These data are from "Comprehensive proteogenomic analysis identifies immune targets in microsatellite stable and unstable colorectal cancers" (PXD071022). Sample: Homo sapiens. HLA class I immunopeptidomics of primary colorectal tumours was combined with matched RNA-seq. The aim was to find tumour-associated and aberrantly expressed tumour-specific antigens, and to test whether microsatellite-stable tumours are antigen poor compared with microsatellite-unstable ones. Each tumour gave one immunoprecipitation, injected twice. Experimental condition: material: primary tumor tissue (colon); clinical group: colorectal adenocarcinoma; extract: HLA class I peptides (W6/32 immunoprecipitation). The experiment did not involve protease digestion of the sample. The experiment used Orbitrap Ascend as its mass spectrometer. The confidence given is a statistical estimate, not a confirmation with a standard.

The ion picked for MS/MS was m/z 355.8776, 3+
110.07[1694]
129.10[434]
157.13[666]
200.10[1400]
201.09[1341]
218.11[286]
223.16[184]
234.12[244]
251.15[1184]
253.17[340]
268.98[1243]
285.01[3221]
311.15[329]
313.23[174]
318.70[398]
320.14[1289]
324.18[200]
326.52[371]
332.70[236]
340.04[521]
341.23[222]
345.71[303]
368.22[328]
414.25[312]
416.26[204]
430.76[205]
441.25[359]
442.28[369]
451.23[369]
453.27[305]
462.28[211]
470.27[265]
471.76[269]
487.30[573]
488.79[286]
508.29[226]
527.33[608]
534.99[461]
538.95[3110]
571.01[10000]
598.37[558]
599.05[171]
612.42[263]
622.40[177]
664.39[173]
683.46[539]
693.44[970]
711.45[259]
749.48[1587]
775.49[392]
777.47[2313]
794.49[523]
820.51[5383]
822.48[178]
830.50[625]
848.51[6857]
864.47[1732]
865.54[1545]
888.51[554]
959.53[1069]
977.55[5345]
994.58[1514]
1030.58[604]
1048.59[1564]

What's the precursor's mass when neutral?
The value is 1064.611 Da, the product of (m/z − 1.00728) and 3.

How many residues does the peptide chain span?
The peptide is 9 residues long.

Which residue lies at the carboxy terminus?
A = alanine.

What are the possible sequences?
ALREKLHQA
Reliability: very high

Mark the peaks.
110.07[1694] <Imm-H>
129.10[434] <?>
157.13[666] <a2>
200.10[1400] <y2-18>
201.09[1341] <y2-17>
218.11[286] <y2>
223.16[184] <?>
234.12[244] <?>
251.15[1184] <?>
253.17[340] <?>
268.98[1243] <?>
285.01[3221] <?>
311.15[329] <?>
313.23[174] <a3>
318.70[398] <?>
320.14[1289] <?>
324.18[200] <?>
326.52[371] <?>
332.70[236] <?>
340.04[521] <?>
341.23[222] <b3>
345.71[303] <?>
368.22[328] <?>
414.25[312] <int(REK)>
416.26[204] <?>
430.76[205] <?>
441.25[359] <y7^2+>
442.28[369] <a4>
451.23[369] <y4-17>
453.27[305] <?>
462.28[211] <?>
470.27[265] <b4>
471.76[269] <?>
487.30[573] <?>
488.79[286] <b8^2+>
508.29[226] <int(EKLH)>
527.33[608] <int(LREK)>
534.99[461] <?>
538.95[3110] <?>
571.01[10000] <?>
598.37[558] <b5>
599.05[171] <?>
612.42[263] <?>
622.40[177] <?>
664.39[173] <?>
683.46[539] <a6>
693.44[970] <b6-18>
711.45[259] <b6>
749.48[1587] <?>
775.49[392] <?>
777.47[2313] <?>
794.49[523] <?>
820.51[5383] <a7>
822.48[178] <?>
830.50[625] <b7-18>
848.51[6857] <b7>
864.47[1732] <y7-17>
865.54[1545] <?>
888.51[554] <?>
959.53[1069] <?>
977.55[5345] <y8-17>
994.58[1514] <y8>
1030.58[604] <?>
1048.59[1564] <?>

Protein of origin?
Microtubule-actin cross-linking factor 1, isoforms 1/2/3/4/5 (MACF1, Q9UPN3), residues 3698 to 3706.

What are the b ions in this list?
b3, b4, b5, b6, b7 and b8.

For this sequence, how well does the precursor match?
The expected m/z is 355.8770, making the error +1.8 ppm.

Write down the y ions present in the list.
y2, y7 and y8.